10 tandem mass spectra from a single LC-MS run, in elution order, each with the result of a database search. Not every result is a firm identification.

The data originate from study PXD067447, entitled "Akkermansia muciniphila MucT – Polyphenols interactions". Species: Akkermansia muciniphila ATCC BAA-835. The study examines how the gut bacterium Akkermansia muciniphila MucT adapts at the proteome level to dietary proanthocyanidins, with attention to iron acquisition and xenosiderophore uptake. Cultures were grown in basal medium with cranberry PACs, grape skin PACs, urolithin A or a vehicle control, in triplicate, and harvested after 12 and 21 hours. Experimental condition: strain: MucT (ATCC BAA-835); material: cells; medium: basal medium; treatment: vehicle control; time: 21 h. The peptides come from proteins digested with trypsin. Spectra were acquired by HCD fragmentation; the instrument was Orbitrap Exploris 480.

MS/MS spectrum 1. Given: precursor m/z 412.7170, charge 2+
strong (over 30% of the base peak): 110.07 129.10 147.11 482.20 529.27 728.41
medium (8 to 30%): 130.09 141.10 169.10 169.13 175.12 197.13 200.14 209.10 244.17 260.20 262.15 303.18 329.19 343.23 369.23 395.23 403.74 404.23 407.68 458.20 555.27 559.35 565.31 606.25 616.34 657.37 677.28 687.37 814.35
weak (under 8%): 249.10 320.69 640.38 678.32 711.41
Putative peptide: HASGEPVK
Estimated probability: 99%
Modified residues: none; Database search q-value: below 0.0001; Observed mass: 823.419 Da
Interpreted peaks:
y1-H2O	129.10
immonium H	110.07
y1	147.11
b5	482.20
y1-NH3	130.09
b2	209.10
y7	687.37
y6	616.34
y3	343.23
b7	678.32

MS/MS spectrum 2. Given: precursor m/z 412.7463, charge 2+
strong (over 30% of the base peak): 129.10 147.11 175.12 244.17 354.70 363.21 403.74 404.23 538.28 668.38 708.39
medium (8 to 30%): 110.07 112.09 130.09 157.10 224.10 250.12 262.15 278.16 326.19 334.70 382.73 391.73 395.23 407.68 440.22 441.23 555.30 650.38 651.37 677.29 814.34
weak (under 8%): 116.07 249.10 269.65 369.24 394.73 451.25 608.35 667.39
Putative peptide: VGLSHRR
Estimated probability: 98%
Modified residues: none; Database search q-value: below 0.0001; Observed mass: 823.478 Da
Interpreted peaks:
parent-NH3²⁺	404.23
y1	175.12
parent-H2O²⁺	403.74
a2	129.10
y6-NH3	708.39
y6-NH3²⁺	354.70
y6²⁺	363.21
y4-NH3	538.28
y5	668.38
immonium H	110.07
b6	650.38
y5-NH3	651.37
immonium R-NH3	112.09
y5-NH3²⁺	326.19
y4²⁺	278.16
y4	555.30
y5²⁺	334.70
b2	157.10
y3-NH3	451.25
y4-NH3²⁺	269.65

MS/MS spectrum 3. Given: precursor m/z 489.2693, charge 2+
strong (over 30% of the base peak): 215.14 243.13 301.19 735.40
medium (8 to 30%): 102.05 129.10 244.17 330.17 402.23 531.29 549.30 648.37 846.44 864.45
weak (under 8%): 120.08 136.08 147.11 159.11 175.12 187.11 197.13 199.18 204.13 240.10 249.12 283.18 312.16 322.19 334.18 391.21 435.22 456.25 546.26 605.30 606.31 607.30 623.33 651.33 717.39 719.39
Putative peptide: LESVFTPGK
Estimated probability: 99%
Modified residues: none; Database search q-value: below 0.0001; Observed mass: 976.524 Da
Interpreted peaks:
y3	301.19
y7	735.40
a2	215.14
b2	243.13
y8	864.45
y5	549.30
y4	402.23
y1-H2O	129.10
immonium E	102.05
y8-H2O	846.44
y6	648.37
b3	330.17
y5-H2O	531.29
b3-H2O	312.16
immonium F	120.08
y2	204.13
y7-H2O	717.39
y1	147.11
y3-H2O	283.18
int SVF	334.18
int SVFT	435.22
int FT	249.12
y2-NH3	187.11

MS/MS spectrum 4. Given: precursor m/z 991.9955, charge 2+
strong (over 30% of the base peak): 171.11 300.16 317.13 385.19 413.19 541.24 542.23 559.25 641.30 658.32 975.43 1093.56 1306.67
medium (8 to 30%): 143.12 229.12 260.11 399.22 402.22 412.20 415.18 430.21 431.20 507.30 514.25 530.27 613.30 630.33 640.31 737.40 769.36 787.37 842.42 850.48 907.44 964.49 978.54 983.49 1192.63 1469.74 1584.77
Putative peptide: VAEVDYNVDQLTEGFRK
Estimated probability: 99%
Modified residues: none; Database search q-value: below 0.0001; Observed mass: 1981.976 Da
Interpreted peaks:
b3	300.16
y9	1093.56
b2	171.11
y11	1306.67
y8	978.54
a2	143.12
b4	399.22
y6	737.40
y13	1584.77
y10	1192.63
y12	1469.74
b5	514.25
y4	507.30
int AEVD	415.18
y7	850.48
y14²⁺	842.42

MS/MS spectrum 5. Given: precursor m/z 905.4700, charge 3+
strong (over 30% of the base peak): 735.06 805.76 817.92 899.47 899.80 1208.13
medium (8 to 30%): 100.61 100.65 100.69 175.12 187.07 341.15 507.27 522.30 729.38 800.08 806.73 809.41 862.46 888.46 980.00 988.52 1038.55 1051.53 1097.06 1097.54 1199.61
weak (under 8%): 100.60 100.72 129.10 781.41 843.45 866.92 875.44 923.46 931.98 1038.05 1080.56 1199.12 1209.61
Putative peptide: EGIPDQVLIDSGLANRGERGDLYAR
Estimated probability: 70%
Alternatives: EGLPDQVLIDSGLANRGERGDLYAR (20%)
Observed mass: 2713.388 Da
Interpreted peaks (top candidate):
y22³⁺	805.76
parent-H2O³⁺+i	899.80
y15²⁺	817.92
parent-H2O³⁺	899.47
y22-NH3²⁺	1199.61
y4	522.30
b2	187.07
y18²⁺	988.52
y1	175.12
y18-NH3²⁺	980.00
y24³⁺	862.46
int PDQ	341.15
b21²⁺	1097.06
y19²⁺+i	1038.55
y15-NH3²⁺	809.41
y17²⁺	931.98
y23³⁺	843.45
b10	1080.56
y17-NH3²⁺	923.46
y16²⁺	875.44
y19²⁺	1038.05
y22-H2O²⁺	1199.12
y16-NH3²⁺	866.92

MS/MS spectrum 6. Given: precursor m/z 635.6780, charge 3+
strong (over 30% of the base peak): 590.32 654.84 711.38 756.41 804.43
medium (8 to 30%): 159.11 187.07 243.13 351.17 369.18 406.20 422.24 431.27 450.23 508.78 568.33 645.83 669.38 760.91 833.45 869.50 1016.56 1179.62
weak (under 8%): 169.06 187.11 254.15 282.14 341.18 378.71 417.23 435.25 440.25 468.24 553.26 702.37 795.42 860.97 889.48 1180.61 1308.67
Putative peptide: LASLKELEGMPYLDGLR
Estimated probability: 60%
Observed mass: 1904.012 Da
Interpreted peaks:
y7	833.45
b3-H2O	254.15
y7²⁺	417.23
Another precursor seems to contribute: EGLSVLEYFISTHGARK (3+), giving b2 187.07, y4 431.27, y5 568.33, y6 669.38, y7 756.41, y8 869.50, y9 1016.56, y10 1179.62, y11 1308.67

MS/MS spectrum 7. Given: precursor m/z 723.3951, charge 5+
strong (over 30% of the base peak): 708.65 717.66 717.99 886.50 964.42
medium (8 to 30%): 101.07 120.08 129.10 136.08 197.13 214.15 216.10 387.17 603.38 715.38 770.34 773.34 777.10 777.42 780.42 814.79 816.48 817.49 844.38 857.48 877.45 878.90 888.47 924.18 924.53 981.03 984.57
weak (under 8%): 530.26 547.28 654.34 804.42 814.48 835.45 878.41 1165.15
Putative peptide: KAASGDQDALSQLAFIKVDWLKENPANVIETLK
Estimated probability: 60%
Observed mass: 3611.939 Da
Interpreted peaks:
y1-H2O	129.10
b9	844.38
b8	773.34
immonium F	120.08
y7	816.48
b8²⁺	387.17
y9	984.57
y5	603.38
immonium Q	101.07
y21³⁺	814.48
b6	530.26

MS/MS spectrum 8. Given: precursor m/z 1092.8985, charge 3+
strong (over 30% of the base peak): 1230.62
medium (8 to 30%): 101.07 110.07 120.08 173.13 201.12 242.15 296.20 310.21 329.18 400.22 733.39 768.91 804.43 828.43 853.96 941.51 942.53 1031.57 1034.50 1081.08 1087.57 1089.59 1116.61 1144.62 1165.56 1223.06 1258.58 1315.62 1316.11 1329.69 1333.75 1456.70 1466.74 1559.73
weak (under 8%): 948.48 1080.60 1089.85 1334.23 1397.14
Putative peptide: MLHRSEMAATLGQLSAGIAHELNNSLGVLSR
Estimated probability: 60%
Observed mass: 3275.674 Da
Interpreted peaks:
immonium H	110.07
y22-H2O²⁺	1116.61
immonium Q	101.07
y9-H2O	941.51

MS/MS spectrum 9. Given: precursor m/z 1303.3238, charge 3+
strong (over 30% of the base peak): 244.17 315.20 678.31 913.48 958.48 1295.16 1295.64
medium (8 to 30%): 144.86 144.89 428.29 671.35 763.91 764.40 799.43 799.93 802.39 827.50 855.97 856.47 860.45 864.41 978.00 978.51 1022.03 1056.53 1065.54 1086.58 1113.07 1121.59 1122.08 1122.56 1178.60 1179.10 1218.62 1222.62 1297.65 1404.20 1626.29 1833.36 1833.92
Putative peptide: RLQSGEMGVKGALQAAIDESSINSTFDELSDMVIAPK
Estimated probability: 90%
Modified residues: none; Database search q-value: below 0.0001; Observed mass: 3906.950 Da
Interpreted peaks:
y2	244.17
b9	958.48
y3	315.20
b18²⁺	913.48
b23²⁺+i	1179.10
parent-NH3³⁺	1297.65
b17²⁺+i	856.47
b17²⁺	855.97
b19²⁺+i	978.51
y4	428.29
b16²⁺+i	799.93
b16²⁺	799.43
b10	1086.58
b6	671.35
b22-NH3²⁺	1113.07
b22²⁺	1121.59
b7	802.39
b19²⁺	978.00
b21-NH3²⁺	1056.53
b23²⁺	1178.60
b15²⁺	763.91
y8	860.45

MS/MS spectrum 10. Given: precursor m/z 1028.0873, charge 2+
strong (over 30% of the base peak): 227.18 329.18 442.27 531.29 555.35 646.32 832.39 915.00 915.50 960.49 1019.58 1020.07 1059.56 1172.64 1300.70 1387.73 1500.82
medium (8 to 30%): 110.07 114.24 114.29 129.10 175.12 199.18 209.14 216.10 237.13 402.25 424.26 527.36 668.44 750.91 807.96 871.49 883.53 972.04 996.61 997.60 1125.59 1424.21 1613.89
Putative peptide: LISQLLSQLVKWDELNR
Estimated probability: 99%
Modified residues: none; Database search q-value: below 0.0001; Observed mass: 2054.160 Da
Interpreted peaks:
y11	1387.73
y15²⁺+i	915.50
y7	960.49
y6	832.39
y15²⁺	915.00
y8	1059.56
b4	442.27
b5	555.35
y12	1500.82
y9	1172.64
y4	531.29
parent-NH3²⁺	1019.58
int ISQ	329.18
y5	646.32
b2	227.18
y10	1300.70
a2	199.18
int SQ	216.10
b4-H2O	424.26
y1	175.12
b8	883.53
b6	668.44
b9	996.61
a5	527.36
y3	402.25
y14²⁺	871.49
y12²⁺	750.91